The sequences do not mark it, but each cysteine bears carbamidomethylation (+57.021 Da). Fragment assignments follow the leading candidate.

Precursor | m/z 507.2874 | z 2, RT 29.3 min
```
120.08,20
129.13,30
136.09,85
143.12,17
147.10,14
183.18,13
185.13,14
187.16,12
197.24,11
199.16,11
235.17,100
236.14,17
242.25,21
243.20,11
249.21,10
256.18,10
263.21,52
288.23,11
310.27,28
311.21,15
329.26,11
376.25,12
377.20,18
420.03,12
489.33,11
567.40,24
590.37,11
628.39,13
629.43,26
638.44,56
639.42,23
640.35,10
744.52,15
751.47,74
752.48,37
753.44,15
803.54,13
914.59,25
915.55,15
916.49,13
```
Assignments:
- 129.13: y1-H2O
- 136.09: immonium Y
- 147.10: y1
- 235.17: a2
- 263.21: b2
- 310.27: y2
- 376.25: b3
- 567.40: y5
- 638.44: y6
- 639.42: y6 isotope
- 751.47: y7
- 752.48: y7 isotope
- 914.59: y8
- 915.55: y8 isotope
Sequence: VYIAGTVYK
Confidence: 99%
Mods: none
Chemical formula: C49H76N10O13
Calculated mass: 1012.5593 Da
Measured neutral mass: 1012.560 Da

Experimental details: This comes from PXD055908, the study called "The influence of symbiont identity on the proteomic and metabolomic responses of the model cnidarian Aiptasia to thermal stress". The sample is from Exaiptasia diaphana. Experimental condition: material: host tissue fraction (symbionts removed). The enzyme used for digestion was trypsin. The peptide ions were fragmented by HCD; the mass spectrometer was Orbitrap Fusion Lumos. Fragment tolerance: 0.5 m/z.